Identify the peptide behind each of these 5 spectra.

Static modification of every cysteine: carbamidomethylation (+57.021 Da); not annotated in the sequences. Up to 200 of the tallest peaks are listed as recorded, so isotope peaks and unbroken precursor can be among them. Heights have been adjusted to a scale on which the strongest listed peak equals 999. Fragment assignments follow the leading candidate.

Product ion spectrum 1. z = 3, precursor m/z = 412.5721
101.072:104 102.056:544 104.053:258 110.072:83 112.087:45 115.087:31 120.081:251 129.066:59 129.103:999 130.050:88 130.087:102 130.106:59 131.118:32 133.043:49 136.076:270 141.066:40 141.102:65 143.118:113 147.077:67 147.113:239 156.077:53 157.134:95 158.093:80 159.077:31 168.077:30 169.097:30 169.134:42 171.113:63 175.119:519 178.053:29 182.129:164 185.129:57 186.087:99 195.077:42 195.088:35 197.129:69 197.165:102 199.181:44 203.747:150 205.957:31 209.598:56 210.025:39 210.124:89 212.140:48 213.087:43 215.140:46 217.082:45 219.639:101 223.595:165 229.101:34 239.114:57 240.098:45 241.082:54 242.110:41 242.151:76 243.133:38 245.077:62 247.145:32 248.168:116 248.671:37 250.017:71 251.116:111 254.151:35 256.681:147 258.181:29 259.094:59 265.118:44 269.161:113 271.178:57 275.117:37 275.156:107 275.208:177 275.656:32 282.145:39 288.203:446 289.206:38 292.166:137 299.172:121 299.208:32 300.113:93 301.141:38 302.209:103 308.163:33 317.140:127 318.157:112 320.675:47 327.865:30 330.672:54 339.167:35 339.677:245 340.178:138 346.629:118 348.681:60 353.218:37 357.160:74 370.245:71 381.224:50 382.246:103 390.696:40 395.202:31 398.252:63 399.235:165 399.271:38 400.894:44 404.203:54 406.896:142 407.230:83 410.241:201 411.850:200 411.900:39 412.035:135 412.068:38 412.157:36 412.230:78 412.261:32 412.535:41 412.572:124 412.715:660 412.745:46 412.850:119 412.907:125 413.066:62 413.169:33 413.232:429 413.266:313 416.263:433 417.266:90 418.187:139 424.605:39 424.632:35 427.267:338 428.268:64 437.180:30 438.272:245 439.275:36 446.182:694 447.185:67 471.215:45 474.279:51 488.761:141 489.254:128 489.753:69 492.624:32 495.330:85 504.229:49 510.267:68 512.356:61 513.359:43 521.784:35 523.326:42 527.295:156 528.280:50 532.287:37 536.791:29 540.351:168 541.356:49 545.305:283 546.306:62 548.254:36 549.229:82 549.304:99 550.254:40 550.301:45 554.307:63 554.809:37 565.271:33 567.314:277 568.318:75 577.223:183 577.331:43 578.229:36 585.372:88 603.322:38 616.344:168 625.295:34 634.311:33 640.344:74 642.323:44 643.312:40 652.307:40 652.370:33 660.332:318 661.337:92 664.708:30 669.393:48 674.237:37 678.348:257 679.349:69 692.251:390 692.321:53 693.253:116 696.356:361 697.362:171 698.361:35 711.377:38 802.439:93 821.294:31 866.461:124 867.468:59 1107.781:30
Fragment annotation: y1 at 147.113 | y2 at 275.208 | y3 at 438.272 | y3^2+ at 219.639 | y4 at 567.314 | y5 at 696.356 | y5^2+ at 348.681 | y7 at 866.461 | y9^2+ at 554.307 | b3 at 370.245 | b4 at 427.267 | b5 at 540.351 | b6 at 669.393 | b9^2+ at 545.305 | y1-H2O at 129.103 | y1-NH3 at 130.087 | y2-NH3 at 258.181 | y4-H2O at 549.304 | y4-H2O^2+ at 275.156 | y5-H2O at 678.348 | y5-H2O^2+ at 339.677 | y8-H2O^2+ at 488.761 | y8-NH3^2+ at 489.254 | b3-NH3 at 353.218 | b4-NH3 at 410.241 | b5-NH3 at 523.326 | b6-NH3 at 652.370 | b9-NH3^2+ at 536.791 | a4 at 399.271 | a5 at 512.356 | precursor-NH3^3+ at 406.896 | precursor^3+ at 412.572 | internal IQG at 299.172 | internal EEYK at 550.254 | imm. Q at 101.072 | imm. E at 102.056 | imm. Y at 136.076 | y1-H2O isotope at 130.106 | y4-H2O^2+ isotope at 275.656 | y5-H2O^2+ isotope at 340.178 | precursor-NH3^3+ isotope at 407.230 | b4 isotope at 428.268 | y3 isotope at 439.275 | y8-NH3^2+ isotope at 489.753 | a5 isotope at 513.359 | b5 isotope at 541.356 | y9^2+ isotope at 554.809 | y4 isotope at 568.318 | y5-H2O isotope at 679.349 | y5 isotope at 697.362 | y5 2nd isotope at 698.361 | y7 isotope at 867.468
Putative IDs:
  KIQGIEEYKK, probability 99%
Theoretical neutral mass: 1234.6921 Da
Matched intensity: 35%
Backbone bonds with an ion: 8 of 9
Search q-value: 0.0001
Protein match: Cytoplasmic dynein 1 light intermediate chain 1 (DYNC1LI1, Q9Y6G9)
Probably co-isolated: CREMDEQIR [z=3] - y1 at 175.119 | y2 at 288.203 | b2 at 317.140 | y3 at 416.263 | b3 at 446.182 | b4 at 577.223 | y5 at 660.332 | b5 at 692.251 | b6 at 821.294

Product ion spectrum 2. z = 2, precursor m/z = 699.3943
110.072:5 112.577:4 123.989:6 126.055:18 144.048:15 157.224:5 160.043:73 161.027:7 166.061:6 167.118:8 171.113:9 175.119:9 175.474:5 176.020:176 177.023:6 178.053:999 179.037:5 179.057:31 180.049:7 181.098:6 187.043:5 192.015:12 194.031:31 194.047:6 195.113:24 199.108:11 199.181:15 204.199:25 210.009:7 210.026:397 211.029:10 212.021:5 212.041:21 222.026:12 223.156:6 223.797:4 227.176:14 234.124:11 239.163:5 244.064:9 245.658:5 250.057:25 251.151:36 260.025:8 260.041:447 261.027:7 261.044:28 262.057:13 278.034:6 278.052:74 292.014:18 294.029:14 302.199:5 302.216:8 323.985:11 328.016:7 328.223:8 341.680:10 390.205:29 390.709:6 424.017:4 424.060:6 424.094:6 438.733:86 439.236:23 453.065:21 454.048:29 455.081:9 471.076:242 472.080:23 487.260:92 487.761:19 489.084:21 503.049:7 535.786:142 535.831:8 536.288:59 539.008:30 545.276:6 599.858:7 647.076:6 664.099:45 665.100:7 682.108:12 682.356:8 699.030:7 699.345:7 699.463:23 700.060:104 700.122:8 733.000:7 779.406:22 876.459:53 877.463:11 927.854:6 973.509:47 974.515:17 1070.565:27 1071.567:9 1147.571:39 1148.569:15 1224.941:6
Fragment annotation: y1 at 175.119 | y6 at 682.356 | y6^2+ at 341.680 | y7 at 779.406 | y7^2+ at 390.205 | y8 at 876.459 | y8^2+ at 438.733 | y9 at 973.509 | y9^2+ at 487.260 | y10 at 1070.565 | y10^2+ at 535.786 | b2 at 227.176 | b3 at 328.223 | a2 at 199.181 | y7^2+ isotope at 390.709 | y8^2+ isotope at 439.236 | y9^2+ isotope at 487.761 | y10^2+ isotope at 536.288 | y8 isotope at 877.463 | y9 isotope at 974.515 | y10 isotope at 1071.567
Putative IDs:
  LITPPPPPPSPER, probability 90%
Theoretical neutral mass: 1396.7715 Da
Matched intensity: 17%
Backbone bonds with an ion: 7 of 12
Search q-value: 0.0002
Protein match: Proline-rich protein 11 (PRR11, Q96HE9)

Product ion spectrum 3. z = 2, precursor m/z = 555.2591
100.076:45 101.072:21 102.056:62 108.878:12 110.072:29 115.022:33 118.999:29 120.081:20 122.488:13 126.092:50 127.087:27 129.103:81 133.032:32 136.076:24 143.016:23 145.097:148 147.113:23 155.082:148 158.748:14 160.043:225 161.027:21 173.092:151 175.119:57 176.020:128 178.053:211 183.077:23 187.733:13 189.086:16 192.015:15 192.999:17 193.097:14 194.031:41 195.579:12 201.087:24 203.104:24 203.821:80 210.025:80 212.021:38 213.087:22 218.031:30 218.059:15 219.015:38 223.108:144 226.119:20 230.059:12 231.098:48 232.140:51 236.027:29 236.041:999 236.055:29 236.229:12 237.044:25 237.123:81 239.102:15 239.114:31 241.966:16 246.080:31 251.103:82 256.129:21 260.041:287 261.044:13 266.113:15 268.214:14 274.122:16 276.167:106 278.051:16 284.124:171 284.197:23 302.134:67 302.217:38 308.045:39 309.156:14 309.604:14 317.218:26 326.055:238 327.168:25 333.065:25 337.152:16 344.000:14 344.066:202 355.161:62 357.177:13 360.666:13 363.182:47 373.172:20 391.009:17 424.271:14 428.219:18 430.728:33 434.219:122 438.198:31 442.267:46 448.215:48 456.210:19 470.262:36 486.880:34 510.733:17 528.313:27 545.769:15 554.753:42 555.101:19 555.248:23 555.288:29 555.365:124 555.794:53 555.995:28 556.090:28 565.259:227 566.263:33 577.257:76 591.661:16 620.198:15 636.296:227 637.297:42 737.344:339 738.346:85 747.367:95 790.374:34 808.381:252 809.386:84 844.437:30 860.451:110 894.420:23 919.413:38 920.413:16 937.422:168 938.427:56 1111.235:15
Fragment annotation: y1 at 175.119 | y2 at 232.140 | y3 at 363.182 | y4 at 434.219 | y5 at 565.259 | y6 at 636.296 | y7 at 737.344 | y8 at 808.381 | y9 at 937.422 | b2 at 173.092 | b3 at 302.134 | b4 at 373.172 | y7-NH3^2+ at 360.666 | y8-H2O at 790.374 | y9-H2O at 919.413 | y10-H2O^2+ at 510.733 | b2-H2O at 155.082 | b3-H2O at 284.124 | b4-H2O at 355.161 | b5-H2O at 456.210 | a2 at 145.097 | internal AMA at 274.122 | imm. E at 102.056 | y5 isotope at 566.263 | y6 isotope at 637.297 | y7 isotope at 738.346 | y8 isotope at 809.386 | y9-H2O isotope at 920.413 | y9 isotope at 938.427
Putative IDs:
  ATEATAMAMGR, probability 99%
Theoretical neutral mass: 1108.5005 Da
Matched intensity: 34%
Backbone bonds with an ion: 9 of 10
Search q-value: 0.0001
Protein match: Transcriptional repressor p66-alpha (GATAD2A, Q86YP4)

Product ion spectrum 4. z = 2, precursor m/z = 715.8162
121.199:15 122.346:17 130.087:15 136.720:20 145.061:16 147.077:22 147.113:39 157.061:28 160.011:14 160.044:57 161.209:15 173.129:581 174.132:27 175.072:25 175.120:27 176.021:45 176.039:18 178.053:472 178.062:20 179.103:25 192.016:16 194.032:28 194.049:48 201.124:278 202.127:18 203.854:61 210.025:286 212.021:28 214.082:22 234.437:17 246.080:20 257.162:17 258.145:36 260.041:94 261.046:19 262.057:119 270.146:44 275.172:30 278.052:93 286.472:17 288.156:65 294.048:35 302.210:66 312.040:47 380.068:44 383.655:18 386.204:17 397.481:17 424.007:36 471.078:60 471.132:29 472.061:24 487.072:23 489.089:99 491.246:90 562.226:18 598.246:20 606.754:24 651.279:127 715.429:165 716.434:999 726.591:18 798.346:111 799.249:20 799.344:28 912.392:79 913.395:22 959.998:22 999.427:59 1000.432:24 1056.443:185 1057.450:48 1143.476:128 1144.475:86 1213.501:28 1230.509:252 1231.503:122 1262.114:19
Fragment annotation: y1 at 147.113 | y2 at 275.172 | y4 at 491.246 | y5 at 651.279 | y6 at 798.346 | y7 at 912.392 | y8 at 999.427 | y9 at 1056.443 | y10 at 1143.476 | y11 at 1230.509 | b2 at 201.124 | b3 at 288.156 | y1-NH3 at 130.087 | y2-H2O at 257.162 | y2-NH3 at 258.145 | y3-H2O at 386.204 | y11-H2O^2+ at 606.754 | b3-H2O at 270.146 | a2 at 173.129 | internal SG at 145.061 | internal SS-CO at 147.077 | internal SS-H2O at 157.061 | internal SS at 175.072 | a2 isotope at 174.132 | b2 isotope at 202.127 | y6 isotope at 799.344 | y7 isotope at 913.395 | y8 isotope at 1000.432 | y9 isotope at 1057.450 | y10 isotope at 1144.475 | y11 isotope at 1231.503
Putative IDs:
  SLSSGSNFCSEQK, probability 99%
Theoretical neutral mass: 1429.6144 Da
Matched intensity: 44%
Backbone bonds with an ion: 10 of 12
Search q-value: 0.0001
Protein match: Methyl-CpG-binding domain protein 4 (MBD4, O95243)

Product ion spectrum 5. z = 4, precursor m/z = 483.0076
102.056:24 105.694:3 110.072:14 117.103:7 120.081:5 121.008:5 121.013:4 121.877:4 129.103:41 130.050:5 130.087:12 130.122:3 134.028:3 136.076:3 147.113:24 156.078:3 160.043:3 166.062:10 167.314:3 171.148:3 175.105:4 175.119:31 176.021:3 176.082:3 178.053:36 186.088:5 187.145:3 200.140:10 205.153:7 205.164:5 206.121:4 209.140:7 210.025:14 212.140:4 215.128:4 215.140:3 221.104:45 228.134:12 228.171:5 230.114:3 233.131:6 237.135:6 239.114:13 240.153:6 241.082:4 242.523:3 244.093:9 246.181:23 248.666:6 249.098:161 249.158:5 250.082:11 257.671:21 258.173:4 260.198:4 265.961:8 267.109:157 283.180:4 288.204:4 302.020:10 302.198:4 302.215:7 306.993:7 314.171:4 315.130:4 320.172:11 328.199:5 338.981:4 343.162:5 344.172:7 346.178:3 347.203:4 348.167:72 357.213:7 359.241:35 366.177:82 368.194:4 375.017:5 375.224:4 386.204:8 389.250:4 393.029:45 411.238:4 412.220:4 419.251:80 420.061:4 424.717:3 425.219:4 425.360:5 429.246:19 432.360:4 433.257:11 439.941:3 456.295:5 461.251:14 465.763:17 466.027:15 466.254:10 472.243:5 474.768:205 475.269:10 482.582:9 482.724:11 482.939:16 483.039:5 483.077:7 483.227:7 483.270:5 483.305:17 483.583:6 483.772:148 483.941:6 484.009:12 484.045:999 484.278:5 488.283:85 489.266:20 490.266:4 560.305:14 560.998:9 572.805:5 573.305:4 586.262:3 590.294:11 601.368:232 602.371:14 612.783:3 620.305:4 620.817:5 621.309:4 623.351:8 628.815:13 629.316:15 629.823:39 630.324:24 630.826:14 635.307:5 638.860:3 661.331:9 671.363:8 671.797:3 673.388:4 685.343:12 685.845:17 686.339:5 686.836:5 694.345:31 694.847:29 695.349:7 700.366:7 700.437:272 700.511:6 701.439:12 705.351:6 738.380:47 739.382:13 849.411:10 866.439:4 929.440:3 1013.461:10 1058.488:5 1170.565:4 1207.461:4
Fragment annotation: y1 at 147.113 | y2 at 246.181 | y3 at 375.224 | y4 at 489.266 | y5 at 560.305 | y6 at 673.388 | y10^2+ at 572.805 | y11^2+ at 629.823 | y12^2+ at 694.345 | b2 at 200.140 | b3 at 328.199 | b4 at 429.246 | b4^2+ at 215.128 | b11^2+ at 628.815 | y1-H2O at 129.103 | y1-NH3 at 130.087 | y2-H2O at 228.171 | y3-H2O at 357.213 | y4-NH3 at 472.243 | y11-H2O^2+ at 620.817 | y11-NH3^2+ at 621.309 | y12-H2O^2+ at 685.343 | b4-H2O at 411.238 | b4-NH3 at 412.220 | b4-H2O^2+ at 206.121 | b11-NH3^2+ at 620.305 | imm. E at 102.056 | y4 isotope at 490.266 | y10^2+ isotope at 573.305 | b11^2+ isotope at 629.316 | y11^2+ isotope at 630.324 | y11^2+ 2nd isotope at 630.826 | y12-H2O^2+ isotope at 685.845 | y12^2+ isotope at 694.847 | y12^2+ 2nd isotope at 695.349
Putative IDs:
  AKQTLENERGELANEVK, probability 90%
Theoretical neutral mass: 1927.9963 Da
Matched intensity: 12%
Backbone bonds with an ion: 12 of 16
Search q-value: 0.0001
Protein match: Myosin-9 (MYH9, P35579)
Probably co-isolated: EHVIEALR [z=2] - y1 at 175.119 | b2 at 267.109 | y2 at 288.204 | y3 at 359.241 | b3 at 366.177 | y4 at 488.283 | y5 at 601.368 | y6 at 700.437

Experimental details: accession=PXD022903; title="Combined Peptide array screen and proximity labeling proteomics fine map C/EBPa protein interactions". Origin (species): Homo sapiens. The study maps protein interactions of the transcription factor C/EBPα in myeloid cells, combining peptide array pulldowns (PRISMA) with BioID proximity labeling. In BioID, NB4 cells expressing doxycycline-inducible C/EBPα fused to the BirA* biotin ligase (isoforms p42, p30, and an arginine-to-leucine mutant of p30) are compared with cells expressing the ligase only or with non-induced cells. Protease: trypsin. The spectra were recorded with HCD fragmentation.